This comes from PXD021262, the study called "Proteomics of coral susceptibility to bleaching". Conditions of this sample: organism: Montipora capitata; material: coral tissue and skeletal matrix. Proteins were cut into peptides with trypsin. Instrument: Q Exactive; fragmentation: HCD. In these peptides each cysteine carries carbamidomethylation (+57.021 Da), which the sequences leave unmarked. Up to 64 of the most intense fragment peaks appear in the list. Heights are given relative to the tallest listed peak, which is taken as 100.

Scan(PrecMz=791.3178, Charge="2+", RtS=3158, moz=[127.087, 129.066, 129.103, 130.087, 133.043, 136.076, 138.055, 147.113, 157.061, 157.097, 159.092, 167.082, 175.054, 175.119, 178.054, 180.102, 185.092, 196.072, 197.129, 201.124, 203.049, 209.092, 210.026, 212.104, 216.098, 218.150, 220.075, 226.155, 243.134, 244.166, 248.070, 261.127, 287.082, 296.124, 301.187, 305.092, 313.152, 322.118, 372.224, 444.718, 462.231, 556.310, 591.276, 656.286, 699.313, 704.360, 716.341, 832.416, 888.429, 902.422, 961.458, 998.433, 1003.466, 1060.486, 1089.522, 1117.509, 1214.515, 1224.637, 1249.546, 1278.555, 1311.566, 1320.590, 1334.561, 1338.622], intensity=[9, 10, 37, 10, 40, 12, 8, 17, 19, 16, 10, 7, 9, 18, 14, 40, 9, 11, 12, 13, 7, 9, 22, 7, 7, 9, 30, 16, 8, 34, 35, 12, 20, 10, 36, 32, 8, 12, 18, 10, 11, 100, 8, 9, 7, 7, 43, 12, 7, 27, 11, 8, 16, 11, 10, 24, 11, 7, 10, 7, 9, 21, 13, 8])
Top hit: CSGCGGTWCPSAGPK
Certainty: firm
PTMs: only the fixed ones
Chemical formula: C63H96N20O22S3
Theoretical neutral mass: 1580.6170 Da
Mass error: +2.5 ppm
Matched intensity: 60%
Bond coverage: 12 of 14
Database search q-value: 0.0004
Stretches of unproven order: C1-S2, P10-S11
Peak annotations:
| m/z | ion |
|---|---|
| 129.066 | internal AG |
| 129.103 | y_1-H2O |
| 130.087 | y_1-NH3 |
| 133.043 | a_1 |
| 147.113 | y_1 |
| 157.097 | internal PS-CO |
| 159.092 | imm. W |
| 167.082 | internal PS-H2O |
| 185.092 | internal PS |
| 216.098 | internal GGT |
| 220.075 | a_2 |
| 226.155 | y_2-H2O |
| 244.166 | y_2 |
| 248.070 | b_2 |
| 287.082 | b_3-H2O |
| 301.187 | y_3 |
| 305.092 | b_3 |
| 313.152 | internal PSAG |
| 372.224 | y_4 |
| 556.310 | y_6 |
| 699.313 | y_7-NH3 |
| 716.341 | y_7 |
| 902.422 | y_8 |
| 1003.466 | y_9 |
| 1060.486 | y_10 |
| 1117.509 | y_11 |
| 1334.561 | y_13 |